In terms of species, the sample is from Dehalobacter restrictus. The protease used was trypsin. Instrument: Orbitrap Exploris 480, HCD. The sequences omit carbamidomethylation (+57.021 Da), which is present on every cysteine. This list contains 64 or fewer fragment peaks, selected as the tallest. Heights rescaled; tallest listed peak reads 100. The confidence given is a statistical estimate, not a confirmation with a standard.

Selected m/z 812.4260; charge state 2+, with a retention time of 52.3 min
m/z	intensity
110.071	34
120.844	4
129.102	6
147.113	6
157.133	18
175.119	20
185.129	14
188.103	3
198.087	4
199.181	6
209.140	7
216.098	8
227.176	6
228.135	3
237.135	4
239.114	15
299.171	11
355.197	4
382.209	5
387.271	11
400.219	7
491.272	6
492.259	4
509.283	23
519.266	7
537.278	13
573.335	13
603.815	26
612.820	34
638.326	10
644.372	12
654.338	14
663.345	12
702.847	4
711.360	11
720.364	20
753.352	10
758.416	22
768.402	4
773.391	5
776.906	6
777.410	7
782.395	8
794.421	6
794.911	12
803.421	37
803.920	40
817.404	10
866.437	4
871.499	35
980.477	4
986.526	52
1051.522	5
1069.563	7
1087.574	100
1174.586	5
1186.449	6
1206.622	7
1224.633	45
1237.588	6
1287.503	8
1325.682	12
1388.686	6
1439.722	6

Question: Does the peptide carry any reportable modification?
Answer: No, none to report.

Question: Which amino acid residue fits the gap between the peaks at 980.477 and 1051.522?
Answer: The peaks are 71.045 apart, matching alanine (A) with residue mass 71.037.

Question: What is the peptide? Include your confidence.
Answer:
1. ALNTHTDLNAGELVR	confident, 99%

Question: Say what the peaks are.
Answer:
mz,ion
110.071,H immonium
157.133,a2
175.119,y1
185.129,b2
188.103,internal NT-CO
198.087,internal NT-H2O
216.098,internal NT
228.135,internal LN
239.114,internal TH
299.171,b3
382.209,b4-H2O
387.271,y3
400.219,b4
509.283,a5
519.266,b5-H2O
537.278,b5
573.335,y5
603.815,y11-H2O++
612.820,y11++
638.326,b6
644.372,y6
654.338,y12-H2O++
663.345,y12++
711.360,y13-H2O++
720.364,y13++
753.352,b7
758.416,y7
768.402,y14-NH3++
776.906,y14++
777.410,y14++ 13C
803.421,prec-H2O++
803.920,prec-NH3++
866.437,b8
871.499,y8
980.477,b9
986.526,y9
1051.522,b10
1069.563,y10-H2O
1087.574,y10
1206.622,y11-H2O
1224.633,y11
1237.588,b12
1325.682,y12
1439.722,y13

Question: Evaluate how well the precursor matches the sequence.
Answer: Referenced to the computed m/z of 812.4261, the error is -0.1 ppm.

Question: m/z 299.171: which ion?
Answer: The peak at m/z 299.171 comes from b3, that is, the first 3 residues (ALN), charge 1+.

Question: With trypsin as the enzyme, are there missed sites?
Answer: No missed cleavages.